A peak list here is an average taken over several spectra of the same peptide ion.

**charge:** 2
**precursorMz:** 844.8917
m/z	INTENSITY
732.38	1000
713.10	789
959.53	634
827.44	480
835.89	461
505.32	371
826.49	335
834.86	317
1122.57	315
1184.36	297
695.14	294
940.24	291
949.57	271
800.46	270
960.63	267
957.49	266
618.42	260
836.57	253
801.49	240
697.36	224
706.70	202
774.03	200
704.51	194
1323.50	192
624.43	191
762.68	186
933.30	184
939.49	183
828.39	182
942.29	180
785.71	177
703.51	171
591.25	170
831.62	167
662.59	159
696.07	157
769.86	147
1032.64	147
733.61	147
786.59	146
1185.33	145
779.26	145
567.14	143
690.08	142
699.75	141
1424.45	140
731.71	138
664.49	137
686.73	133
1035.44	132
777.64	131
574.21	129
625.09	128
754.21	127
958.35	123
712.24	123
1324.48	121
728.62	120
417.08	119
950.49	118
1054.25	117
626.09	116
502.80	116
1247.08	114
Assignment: TYTSNYNINLEDNK
Posterior probability: 99%
Elemental formula: C72H109N19O28 | Calculated monoisotopic mass: 1687.7689 Da | Cleavages seen: 7 of 13 | Order not shown by the fragments: T1-Y2, S4-N5, N7-I8, E11-K14
Assigned peaks:
505.32: y4
567.14: b5
618.42: y5
662.59: y11++
712.24: b6-H2O
713.10: y12++
732.38: y6
827.44: b7-NH3 or y7-H2O
835.89: precursor-H2O++
939.49: b8-H2O
957.49: b8
958.35: b8 iso1
959.53: y8
960.63: y8 iso1
1122.57: y9
1323.50: y11
1324.48: y11 iso1

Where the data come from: Source organism: Plasmodium falciparum. Fragmented by CID. MS2 resolution: low (0.5 m/z tolerance).